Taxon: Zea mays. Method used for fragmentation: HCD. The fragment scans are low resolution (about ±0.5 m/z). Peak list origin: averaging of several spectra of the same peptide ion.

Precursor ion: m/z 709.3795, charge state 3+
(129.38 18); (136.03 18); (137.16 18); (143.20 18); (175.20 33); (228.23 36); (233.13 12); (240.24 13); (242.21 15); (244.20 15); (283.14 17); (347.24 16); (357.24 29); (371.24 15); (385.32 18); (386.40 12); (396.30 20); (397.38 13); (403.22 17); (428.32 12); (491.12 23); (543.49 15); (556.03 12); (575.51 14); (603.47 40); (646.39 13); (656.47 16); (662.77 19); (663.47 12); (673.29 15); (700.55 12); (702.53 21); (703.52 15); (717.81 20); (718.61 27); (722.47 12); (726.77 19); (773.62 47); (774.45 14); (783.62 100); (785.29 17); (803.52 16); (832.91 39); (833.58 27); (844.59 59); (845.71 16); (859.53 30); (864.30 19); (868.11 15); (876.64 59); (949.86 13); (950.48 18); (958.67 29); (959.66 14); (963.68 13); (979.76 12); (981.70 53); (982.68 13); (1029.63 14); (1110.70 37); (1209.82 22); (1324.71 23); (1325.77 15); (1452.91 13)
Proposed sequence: GGLFSVLQDVEHAAVTVLDR (high, 99%)
Modifications: none; Molecular formula: C94H152N26O30; Backbone bonds with an ion: 15 of 19
Annotated peaks:
175.20 y1
228.23 b3
357.24 b4-H2O
371.24 y10(3+)
385.32 y3-H2O
403.22 y3
543.49 b6-H2O
556.03 y10(2+) or y15(3+)
603.47 y5
656.47 b7-H2O
702.53 y6
773.62 y7
774.45 y7 M+1
783.62 y14(2+)
832.91 y15(2+)
844.59 y8
845.71 y8 M+1
876.64 y16(2+)
950.48 y17(2+)
963.68 y9-H2O
981.70 y9
982.68 y9 M+1
1110.70 y10
1209.82 y11
1324.71 y12
1325.77 y12 M+1
1452.91 y13